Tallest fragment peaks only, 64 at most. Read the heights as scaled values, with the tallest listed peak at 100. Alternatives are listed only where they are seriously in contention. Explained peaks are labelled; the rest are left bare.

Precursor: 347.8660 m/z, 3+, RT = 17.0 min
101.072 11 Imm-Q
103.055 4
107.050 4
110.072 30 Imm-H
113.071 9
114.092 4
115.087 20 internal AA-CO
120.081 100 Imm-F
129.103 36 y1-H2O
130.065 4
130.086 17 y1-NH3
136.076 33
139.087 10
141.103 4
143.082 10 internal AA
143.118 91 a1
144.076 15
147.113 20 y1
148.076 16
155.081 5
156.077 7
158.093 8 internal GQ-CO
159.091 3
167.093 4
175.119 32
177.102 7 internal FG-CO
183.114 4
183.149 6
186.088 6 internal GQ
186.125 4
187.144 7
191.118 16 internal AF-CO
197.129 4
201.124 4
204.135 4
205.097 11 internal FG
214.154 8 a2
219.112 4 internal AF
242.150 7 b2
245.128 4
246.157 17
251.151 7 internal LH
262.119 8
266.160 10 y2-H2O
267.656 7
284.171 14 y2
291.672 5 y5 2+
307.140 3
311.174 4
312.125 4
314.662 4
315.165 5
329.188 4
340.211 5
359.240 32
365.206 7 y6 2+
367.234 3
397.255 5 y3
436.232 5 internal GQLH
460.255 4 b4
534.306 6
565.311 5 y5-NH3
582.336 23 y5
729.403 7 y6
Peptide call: [+57.0215]-LAAFGQLHK
Probability correct: 70%
Precursor neutral mass: 1040.576 Da

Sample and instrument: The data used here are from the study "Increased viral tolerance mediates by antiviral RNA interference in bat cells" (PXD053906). The analysed material came from Pteropus alecto. Sample conditions: strain: PaKi (bat kidney cell line); material: cell lysate immunoprecipitate; treatment: Sindbis virus (SINV-GFP) infection; dose: MOI 0.5; time: 24 h post infection; extract: J2 anti-dsRNA antibody pull-down. The enzyme used for digestion was trypsin. Mass spectrometer: Q Exactive HF. Fragmentation method: HCD.